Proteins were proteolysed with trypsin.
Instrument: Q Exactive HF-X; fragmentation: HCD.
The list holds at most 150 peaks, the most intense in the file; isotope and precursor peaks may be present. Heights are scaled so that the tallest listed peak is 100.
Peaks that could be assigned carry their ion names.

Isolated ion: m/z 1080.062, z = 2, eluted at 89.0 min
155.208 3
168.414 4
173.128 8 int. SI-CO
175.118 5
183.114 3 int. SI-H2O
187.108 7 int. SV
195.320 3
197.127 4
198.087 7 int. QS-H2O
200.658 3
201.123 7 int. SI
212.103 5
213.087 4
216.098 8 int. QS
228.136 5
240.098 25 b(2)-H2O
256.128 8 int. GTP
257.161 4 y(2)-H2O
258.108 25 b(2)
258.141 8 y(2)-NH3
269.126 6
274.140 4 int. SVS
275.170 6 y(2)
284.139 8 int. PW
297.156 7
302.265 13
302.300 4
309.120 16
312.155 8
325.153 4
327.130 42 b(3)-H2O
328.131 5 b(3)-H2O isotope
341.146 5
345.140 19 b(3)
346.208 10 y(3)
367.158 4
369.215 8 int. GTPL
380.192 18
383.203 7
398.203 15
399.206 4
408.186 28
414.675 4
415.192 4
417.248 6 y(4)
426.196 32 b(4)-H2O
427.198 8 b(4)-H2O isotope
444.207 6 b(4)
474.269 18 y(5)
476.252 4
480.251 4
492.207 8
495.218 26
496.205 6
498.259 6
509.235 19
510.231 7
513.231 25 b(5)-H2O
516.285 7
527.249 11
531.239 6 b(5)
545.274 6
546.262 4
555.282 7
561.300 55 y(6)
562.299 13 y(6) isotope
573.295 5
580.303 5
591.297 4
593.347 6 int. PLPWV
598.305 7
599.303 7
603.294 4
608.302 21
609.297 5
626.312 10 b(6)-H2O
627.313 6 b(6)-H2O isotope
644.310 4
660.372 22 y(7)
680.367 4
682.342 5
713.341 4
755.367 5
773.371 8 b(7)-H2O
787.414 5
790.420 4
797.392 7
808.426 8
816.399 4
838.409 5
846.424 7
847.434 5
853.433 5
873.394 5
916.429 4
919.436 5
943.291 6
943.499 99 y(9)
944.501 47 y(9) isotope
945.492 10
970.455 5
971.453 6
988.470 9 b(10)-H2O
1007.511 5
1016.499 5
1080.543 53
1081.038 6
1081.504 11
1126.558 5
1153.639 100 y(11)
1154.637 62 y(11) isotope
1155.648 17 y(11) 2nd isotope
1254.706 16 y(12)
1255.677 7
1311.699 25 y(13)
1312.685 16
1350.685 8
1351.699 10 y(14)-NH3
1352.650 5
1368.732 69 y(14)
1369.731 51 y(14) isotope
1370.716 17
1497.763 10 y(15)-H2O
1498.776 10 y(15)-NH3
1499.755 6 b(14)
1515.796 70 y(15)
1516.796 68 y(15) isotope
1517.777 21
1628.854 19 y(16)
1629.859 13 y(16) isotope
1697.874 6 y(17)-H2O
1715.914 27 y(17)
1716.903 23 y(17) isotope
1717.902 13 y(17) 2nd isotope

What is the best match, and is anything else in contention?
EQSVSIFGGTPLPWVSGAAQK
Match confidence: firm

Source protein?
MRPL25 domain-containing protein (Esi_0058_0050, D7G4S4), residues 171 to 191.

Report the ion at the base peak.
At m/z 1153.639: y(11), corresponding to the last 11 residues (PLPWVSGAAQK), charge 1+.

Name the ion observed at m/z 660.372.
The peak at m/z 660.372 is assigned to y(7), which represents the last 7 residues (VSGAAQK), charge 1+.

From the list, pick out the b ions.
b2, b3, b4, b5 and b14.